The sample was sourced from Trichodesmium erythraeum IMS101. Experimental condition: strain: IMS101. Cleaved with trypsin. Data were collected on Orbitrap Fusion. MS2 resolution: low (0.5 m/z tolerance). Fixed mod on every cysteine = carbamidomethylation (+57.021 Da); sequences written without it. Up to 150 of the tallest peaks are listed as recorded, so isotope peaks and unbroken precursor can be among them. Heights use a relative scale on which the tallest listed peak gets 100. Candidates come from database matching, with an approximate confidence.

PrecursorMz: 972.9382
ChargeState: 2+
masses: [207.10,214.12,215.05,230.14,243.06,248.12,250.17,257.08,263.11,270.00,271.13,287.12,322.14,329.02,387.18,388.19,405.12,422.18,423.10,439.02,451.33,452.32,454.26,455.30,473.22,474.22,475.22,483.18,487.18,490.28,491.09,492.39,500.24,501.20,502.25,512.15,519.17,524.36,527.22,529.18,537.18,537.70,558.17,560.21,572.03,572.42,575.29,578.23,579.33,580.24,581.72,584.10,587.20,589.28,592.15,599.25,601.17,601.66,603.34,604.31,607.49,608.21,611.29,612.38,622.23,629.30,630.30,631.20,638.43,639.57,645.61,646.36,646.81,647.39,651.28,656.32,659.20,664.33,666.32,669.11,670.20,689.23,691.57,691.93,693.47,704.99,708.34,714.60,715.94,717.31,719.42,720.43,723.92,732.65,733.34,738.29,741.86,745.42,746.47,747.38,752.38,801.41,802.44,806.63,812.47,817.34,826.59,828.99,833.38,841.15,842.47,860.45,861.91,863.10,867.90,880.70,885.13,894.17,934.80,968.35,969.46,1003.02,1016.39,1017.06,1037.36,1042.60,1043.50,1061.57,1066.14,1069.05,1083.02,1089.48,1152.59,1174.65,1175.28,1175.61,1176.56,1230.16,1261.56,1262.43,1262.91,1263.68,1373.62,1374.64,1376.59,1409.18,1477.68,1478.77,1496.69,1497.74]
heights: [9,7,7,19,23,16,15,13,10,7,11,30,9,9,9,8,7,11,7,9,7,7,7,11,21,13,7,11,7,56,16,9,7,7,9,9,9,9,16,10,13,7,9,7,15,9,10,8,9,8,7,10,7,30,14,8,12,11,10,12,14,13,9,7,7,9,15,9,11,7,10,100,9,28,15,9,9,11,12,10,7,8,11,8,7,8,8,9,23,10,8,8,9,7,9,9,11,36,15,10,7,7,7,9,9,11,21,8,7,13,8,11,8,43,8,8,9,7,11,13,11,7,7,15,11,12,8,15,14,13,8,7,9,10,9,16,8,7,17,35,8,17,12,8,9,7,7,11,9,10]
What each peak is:
248.12: y2
490.28: y4
589.28: y5
646.36: y6
745.42: y7
1174.65: y11
1261.56: y12
704.99: y13++
287.12: b3
537.18: b5
230.14: y2-H2O
473.22: y4-NH3
629.30: y6-NH3
842.47: y8-NH3
1477.68: y14-H2O
270.00: b3-NH3
519.17: b5-H2O
666.32: b6-H2O
422.18: a4
656.32: a6
491.09: y4 13C
746.47: y7 13C
Likeliest peptide: GDNYSFSNSNNVGVNQTK, 99%
Modifications: none
Formula: C80H121N25O32
Calculated mass: 1943.8609 Da
Precursor error: +0.5 ppm
Matched intensity: 26%
Bond coverage: 9 of 17
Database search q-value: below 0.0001
Protein: Glycosyl transferase, family 2 (Tery_1492, Q115P5)
Organism: Trichodesmium erythraeum
Neutral mass: 1943.862 Da
Order taken from the database: G1-N3, Y4-S5, N8-N11, N15-Q16, T17-K18